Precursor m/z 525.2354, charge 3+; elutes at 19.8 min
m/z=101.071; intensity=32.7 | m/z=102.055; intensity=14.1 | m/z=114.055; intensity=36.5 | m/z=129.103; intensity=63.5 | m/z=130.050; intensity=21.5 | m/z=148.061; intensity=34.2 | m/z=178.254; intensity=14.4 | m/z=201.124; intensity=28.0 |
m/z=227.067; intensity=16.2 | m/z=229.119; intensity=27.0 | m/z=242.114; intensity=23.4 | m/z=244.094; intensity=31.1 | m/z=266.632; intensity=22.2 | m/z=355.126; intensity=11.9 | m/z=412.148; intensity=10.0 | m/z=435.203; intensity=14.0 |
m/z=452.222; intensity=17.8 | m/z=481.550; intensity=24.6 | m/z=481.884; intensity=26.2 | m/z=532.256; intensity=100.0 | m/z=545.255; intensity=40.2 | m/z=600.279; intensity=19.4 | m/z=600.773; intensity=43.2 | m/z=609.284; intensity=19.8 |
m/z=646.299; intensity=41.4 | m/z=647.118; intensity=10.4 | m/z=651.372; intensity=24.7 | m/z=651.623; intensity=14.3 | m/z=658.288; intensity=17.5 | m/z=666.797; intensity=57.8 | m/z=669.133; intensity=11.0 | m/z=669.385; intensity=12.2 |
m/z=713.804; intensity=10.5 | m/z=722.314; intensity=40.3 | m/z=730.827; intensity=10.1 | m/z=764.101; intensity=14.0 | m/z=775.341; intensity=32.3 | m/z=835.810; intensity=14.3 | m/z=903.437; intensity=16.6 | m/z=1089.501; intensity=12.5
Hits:
1. (+42.01)-AQDQGEKENPMRE (very strong)
Mods: acetylation on the N-terminus; Precursor error: +0.3 ppm; Intensity explained: 68%; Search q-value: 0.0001; Protein match: Large ribosomal subunit protein uL5 (RPL11, P62913); Residues: 2-14; Taxon: Homo sapiens; Measured neutral mass: 1572.684 Da; Order not shown by the fragments: G5-E6, M11-R12
Matched peaks: immonium Q = 101.071 | immonium E = 102.055 | b1 = 114.055 | y1-H2O = 130.050 | y1 = 148.061 | b2 = 242.114 | internal QD = 244.094 | y4²⁺ = 266.632 | y3 = 435.203 | y7²⁺ = 452.222 | y4 = 532.256 | y9²⁺ = 545.255 | y10-H2O²⁺ = 600.279 | y10-NH3²⁺ = 600.773 | y10²⁺ = 609.284 | y5 = 646.299 | y11-NH3²⁺ = 658.288 | y11²⁺ = 666.797 | y12-NH3²⁺ = 722.314 | y12²⁺ = 730.827 | y6 = 775.341 | y7 = 903.437 | y9 = 1089.501

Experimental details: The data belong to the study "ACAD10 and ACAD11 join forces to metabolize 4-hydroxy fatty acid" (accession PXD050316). Material from Homo sapiens was analysed. The enzyme used for digestion was Glu-C. MS/MS on Orbitrap Fusion Lumos, fragmentation by HCD.